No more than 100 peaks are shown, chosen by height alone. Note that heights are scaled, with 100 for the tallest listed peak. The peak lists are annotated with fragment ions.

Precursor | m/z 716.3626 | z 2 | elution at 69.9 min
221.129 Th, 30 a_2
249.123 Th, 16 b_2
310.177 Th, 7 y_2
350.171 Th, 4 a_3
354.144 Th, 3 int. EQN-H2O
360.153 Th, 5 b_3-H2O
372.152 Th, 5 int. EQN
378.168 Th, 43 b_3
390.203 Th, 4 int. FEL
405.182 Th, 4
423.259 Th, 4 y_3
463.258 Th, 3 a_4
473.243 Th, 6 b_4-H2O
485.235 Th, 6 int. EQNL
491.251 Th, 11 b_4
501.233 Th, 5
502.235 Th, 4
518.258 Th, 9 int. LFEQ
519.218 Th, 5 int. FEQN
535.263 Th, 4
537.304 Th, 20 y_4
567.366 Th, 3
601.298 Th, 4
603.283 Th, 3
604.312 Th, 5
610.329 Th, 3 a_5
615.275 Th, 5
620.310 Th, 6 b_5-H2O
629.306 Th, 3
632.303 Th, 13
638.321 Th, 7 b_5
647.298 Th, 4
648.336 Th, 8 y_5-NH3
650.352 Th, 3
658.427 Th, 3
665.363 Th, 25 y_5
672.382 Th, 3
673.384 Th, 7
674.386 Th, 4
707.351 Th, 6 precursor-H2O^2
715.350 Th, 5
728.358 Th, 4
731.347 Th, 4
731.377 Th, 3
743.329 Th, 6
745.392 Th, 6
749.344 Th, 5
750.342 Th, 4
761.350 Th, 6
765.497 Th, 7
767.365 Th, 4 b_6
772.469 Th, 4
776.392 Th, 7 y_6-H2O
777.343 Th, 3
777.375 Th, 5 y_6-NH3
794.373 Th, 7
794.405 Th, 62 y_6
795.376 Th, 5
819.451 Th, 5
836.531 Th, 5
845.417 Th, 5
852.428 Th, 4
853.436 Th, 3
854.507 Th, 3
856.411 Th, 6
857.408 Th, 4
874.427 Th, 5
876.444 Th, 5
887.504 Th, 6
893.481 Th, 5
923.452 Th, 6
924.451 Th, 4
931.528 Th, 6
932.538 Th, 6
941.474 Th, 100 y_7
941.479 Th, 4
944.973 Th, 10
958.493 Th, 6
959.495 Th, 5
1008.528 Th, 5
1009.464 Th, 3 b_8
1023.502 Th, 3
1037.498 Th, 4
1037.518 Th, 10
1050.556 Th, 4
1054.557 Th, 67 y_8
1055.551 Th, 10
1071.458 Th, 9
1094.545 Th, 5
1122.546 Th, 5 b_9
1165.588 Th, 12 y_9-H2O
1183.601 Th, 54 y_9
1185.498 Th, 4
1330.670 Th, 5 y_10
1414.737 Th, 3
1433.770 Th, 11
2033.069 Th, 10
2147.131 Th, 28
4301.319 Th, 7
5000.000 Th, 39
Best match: TFELFEQNLYK (prob. 99%)
PTMs: none
Cleavages seen: 9 of 10

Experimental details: The biological source of the sample is Adineta vaga. Sample conditions: material: whole animal soluble protein extract. Proteolysis was carried out with trypsin. The data come from timsTOF Pro.